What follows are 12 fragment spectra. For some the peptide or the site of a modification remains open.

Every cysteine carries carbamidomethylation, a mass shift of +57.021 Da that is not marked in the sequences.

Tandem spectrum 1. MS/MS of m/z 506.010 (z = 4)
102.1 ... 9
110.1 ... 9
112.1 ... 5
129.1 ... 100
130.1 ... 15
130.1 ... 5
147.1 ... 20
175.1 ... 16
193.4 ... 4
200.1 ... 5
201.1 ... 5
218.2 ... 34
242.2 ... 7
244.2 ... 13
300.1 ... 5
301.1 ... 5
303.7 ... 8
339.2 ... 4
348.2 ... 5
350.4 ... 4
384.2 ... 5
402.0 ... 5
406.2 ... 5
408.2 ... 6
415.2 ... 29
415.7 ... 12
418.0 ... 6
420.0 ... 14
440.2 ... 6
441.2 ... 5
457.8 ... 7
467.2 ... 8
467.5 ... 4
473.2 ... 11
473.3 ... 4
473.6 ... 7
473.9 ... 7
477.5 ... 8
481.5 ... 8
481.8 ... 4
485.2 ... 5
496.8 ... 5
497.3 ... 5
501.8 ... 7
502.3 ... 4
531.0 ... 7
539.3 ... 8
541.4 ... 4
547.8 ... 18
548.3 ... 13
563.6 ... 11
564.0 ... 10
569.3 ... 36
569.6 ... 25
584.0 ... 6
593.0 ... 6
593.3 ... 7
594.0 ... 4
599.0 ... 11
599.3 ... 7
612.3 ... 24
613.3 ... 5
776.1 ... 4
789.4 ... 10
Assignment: unknown

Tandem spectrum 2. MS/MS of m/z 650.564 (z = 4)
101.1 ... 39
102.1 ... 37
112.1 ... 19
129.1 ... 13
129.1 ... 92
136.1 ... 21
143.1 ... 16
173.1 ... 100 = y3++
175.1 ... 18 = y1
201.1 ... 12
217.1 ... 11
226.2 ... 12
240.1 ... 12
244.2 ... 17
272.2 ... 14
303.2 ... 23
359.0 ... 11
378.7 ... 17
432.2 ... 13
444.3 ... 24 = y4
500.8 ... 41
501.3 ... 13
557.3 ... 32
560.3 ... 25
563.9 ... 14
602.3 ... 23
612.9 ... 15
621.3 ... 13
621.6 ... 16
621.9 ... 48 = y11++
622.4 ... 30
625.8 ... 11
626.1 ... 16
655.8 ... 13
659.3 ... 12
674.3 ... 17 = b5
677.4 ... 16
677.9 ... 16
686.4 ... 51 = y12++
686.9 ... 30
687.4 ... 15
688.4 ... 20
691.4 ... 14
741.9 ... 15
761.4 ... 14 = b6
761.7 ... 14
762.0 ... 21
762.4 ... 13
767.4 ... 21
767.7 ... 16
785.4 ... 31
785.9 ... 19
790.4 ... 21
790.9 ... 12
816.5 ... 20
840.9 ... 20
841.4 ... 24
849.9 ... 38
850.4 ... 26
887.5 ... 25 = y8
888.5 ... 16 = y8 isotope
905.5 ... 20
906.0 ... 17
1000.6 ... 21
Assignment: M(+15.99)T(+79.97)EESSDVPRELIESIKDVIGR [0.45] / M(+15.99)TEES(+79.97)SDVPRELIESIKDVIGR [0.30] / M(+15.99)TEESS(+79.97)DVPRELIESIKDVIGR [0.25]

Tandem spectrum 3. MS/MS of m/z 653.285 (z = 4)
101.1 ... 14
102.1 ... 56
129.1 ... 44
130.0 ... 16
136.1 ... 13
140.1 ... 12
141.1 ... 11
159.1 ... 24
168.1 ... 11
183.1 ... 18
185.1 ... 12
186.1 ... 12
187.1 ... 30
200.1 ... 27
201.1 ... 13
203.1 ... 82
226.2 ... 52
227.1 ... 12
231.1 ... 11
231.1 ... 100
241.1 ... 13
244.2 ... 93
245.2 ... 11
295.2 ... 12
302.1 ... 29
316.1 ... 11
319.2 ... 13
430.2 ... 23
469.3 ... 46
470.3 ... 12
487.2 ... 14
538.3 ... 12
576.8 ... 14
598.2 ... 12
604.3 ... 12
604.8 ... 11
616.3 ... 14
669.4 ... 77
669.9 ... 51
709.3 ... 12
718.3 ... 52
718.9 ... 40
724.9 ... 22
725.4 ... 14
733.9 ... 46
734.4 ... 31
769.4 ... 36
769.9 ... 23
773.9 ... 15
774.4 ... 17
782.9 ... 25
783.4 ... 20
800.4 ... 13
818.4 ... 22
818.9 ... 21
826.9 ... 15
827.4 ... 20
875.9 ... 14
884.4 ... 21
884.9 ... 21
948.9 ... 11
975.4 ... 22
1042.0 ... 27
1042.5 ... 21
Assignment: no reliable match

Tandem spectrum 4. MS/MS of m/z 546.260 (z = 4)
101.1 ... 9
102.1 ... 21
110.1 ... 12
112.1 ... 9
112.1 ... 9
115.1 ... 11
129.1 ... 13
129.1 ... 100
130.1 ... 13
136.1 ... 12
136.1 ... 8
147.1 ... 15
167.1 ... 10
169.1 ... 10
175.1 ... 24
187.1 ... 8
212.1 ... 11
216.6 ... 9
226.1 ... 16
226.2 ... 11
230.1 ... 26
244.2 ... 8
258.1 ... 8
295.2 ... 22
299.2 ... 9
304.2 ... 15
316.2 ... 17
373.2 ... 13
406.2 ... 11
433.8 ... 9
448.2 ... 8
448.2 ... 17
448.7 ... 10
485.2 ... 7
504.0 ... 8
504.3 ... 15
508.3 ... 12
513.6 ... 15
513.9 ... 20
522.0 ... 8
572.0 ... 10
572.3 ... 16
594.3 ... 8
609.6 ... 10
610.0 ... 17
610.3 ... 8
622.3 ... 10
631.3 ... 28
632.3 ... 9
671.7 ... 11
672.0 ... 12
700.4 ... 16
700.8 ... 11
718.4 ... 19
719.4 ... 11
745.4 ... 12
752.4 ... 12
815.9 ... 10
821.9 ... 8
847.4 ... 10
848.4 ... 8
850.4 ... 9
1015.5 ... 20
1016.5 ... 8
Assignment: unidentified

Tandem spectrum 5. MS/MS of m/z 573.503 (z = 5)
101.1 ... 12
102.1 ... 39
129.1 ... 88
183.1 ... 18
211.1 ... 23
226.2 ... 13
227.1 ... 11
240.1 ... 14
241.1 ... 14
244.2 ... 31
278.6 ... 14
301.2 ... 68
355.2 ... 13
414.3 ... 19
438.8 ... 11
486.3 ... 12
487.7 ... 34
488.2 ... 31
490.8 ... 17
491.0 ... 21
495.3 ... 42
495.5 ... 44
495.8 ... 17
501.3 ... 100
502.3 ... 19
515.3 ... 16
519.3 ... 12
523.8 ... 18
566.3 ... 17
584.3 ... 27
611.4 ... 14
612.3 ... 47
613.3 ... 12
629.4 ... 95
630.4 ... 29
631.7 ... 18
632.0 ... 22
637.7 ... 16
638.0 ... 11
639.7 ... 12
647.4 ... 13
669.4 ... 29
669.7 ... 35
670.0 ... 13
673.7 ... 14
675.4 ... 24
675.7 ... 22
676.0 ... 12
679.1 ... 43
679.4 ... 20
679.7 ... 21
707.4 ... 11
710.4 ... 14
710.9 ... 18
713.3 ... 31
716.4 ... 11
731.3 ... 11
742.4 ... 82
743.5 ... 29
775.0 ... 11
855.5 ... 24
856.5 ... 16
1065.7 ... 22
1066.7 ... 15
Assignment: no reliable match

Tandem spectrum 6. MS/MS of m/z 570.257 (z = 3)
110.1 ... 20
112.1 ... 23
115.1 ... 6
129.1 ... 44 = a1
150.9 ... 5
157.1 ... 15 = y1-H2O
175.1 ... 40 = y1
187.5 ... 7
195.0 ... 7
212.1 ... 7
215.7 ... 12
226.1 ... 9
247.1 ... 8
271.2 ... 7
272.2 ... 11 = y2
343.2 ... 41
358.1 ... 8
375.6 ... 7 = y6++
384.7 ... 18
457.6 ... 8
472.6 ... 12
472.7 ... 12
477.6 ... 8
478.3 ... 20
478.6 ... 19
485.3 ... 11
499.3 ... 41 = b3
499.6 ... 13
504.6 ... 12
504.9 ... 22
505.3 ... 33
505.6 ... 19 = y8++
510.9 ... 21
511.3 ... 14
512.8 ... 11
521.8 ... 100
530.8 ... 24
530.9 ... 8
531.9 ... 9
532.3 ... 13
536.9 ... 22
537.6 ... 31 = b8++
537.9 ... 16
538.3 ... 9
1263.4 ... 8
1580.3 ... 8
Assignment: RVY(+79.97)SLMENNSYPR [0.70] / RVYS(+79.97)LMENNSYPR [0.15] / RVYSLMENNS(+79.97)YPR [0.05]

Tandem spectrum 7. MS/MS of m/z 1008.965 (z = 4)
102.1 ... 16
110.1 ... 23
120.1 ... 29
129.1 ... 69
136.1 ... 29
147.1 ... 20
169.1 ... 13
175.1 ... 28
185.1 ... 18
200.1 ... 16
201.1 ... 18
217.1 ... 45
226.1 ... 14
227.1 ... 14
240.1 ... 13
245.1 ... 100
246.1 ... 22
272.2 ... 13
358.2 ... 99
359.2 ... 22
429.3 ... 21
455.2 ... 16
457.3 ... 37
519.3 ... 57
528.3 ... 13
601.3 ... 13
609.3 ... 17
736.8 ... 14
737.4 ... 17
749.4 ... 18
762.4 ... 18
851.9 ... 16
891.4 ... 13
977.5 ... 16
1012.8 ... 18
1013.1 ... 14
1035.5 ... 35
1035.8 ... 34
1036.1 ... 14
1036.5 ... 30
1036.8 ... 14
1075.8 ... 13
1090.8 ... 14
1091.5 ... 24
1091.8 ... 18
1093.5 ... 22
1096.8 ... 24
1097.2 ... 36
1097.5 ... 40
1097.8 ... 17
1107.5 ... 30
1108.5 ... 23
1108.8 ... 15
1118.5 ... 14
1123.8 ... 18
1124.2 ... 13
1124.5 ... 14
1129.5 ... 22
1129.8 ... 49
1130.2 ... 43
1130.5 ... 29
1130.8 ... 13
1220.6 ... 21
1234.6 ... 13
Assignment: unassigned

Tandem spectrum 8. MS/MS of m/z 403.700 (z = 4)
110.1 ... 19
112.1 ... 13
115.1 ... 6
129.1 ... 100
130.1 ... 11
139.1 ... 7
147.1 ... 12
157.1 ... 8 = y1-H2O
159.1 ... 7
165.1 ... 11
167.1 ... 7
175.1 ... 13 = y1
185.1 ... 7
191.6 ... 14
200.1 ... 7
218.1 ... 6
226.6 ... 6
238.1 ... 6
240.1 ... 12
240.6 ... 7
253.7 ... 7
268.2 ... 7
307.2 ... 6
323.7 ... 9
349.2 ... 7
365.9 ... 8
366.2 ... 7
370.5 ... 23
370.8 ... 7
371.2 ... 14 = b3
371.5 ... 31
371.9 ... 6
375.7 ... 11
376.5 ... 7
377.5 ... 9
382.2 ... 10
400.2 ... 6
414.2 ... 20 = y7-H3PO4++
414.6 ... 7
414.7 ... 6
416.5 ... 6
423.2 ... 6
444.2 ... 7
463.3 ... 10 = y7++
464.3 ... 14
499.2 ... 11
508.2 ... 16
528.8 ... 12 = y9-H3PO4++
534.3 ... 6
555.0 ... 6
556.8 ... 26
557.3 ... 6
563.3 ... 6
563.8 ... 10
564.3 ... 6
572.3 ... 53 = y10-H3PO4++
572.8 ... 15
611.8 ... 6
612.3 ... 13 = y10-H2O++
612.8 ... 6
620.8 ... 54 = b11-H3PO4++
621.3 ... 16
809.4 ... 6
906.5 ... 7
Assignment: LKESQTQDNIT(+79.97)VR [0.55] / LKESQT(+79.97)QDNITVR [0.15] / LKES(+79.97)QTQDNITVR [0.05]

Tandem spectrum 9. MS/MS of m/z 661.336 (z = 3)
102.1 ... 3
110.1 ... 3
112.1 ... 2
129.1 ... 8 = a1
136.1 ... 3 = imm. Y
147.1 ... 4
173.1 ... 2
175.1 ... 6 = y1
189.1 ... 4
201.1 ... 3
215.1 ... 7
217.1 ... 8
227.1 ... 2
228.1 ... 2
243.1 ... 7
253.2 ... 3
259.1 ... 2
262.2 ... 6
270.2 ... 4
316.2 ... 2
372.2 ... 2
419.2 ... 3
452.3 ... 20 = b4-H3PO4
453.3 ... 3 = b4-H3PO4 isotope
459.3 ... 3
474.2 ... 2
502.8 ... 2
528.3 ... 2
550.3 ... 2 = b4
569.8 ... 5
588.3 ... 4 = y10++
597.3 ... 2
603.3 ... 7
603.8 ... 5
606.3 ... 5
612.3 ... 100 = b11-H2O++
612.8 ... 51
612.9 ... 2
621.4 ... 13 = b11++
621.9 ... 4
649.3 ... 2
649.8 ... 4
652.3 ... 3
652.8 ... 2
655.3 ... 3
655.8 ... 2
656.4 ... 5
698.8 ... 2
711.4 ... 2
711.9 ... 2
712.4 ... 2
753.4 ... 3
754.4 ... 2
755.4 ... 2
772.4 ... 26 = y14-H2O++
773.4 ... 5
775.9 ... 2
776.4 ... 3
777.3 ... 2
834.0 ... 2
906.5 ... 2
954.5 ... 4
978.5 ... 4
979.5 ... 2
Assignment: RS(+79.97)PEVASSPSYLTVPRR [0.60] / RSPEVAS(+79.97)SPSYLTVPRR [0.20]

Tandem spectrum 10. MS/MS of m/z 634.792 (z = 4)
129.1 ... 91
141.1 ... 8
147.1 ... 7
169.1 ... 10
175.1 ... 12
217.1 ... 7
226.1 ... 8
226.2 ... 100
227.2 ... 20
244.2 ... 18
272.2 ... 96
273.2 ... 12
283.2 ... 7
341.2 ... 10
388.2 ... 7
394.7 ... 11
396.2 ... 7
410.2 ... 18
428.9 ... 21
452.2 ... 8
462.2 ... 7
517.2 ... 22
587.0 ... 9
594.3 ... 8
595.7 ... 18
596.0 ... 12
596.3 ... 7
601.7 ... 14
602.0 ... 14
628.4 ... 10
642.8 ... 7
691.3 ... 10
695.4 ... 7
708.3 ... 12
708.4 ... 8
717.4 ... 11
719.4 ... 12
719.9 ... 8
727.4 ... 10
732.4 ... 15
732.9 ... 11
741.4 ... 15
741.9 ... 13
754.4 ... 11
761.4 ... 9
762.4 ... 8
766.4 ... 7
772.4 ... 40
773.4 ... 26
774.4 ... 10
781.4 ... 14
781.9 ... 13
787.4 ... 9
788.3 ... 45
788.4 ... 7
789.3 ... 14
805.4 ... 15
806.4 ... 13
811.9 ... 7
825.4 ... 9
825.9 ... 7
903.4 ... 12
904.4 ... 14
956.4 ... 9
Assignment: no confident match

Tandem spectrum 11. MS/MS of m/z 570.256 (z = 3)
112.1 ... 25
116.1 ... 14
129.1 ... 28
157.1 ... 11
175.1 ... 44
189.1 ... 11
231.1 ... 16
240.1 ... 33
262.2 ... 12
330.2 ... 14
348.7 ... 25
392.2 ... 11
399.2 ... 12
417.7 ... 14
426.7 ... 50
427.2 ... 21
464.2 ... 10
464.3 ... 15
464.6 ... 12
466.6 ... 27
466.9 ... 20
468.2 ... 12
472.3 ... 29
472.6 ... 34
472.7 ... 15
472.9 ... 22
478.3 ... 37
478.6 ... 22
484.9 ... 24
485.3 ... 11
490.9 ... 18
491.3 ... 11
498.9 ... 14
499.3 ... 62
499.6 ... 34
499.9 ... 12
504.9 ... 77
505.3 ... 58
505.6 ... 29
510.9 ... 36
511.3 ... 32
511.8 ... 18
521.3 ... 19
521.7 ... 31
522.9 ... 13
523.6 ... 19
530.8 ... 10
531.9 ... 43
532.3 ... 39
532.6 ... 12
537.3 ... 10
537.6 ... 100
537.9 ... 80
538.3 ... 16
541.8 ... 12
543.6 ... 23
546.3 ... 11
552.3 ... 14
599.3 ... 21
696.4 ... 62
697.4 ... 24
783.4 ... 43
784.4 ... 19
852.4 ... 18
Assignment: no reliable match

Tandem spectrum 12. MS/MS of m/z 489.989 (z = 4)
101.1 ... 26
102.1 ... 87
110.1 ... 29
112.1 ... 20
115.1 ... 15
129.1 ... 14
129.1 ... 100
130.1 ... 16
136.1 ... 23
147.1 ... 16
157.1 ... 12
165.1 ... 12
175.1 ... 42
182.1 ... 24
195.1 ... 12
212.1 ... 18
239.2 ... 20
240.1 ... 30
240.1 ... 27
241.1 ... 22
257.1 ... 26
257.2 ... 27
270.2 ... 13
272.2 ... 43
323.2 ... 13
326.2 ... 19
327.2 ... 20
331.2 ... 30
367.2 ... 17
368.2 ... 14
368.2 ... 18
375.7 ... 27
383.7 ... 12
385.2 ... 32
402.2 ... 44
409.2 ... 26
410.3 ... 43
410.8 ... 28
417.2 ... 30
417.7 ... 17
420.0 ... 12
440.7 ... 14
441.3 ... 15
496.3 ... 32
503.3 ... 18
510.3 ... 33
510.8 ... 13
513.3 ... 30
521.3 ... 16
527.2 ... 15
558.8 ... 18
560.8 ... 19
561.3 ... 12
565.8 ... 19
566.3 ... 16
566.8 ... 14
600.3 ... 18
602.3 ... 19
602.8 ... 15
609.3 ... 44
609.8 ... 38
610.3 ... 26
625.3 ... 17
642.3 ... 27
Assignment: not identified

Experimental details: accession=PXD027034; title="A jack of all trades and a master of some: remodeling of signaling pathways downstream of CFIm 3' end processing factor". Sample: Homo sapiens. The instrument used was Q Exactive HF. MS2 resolution: low (0.5 m/z tolerance).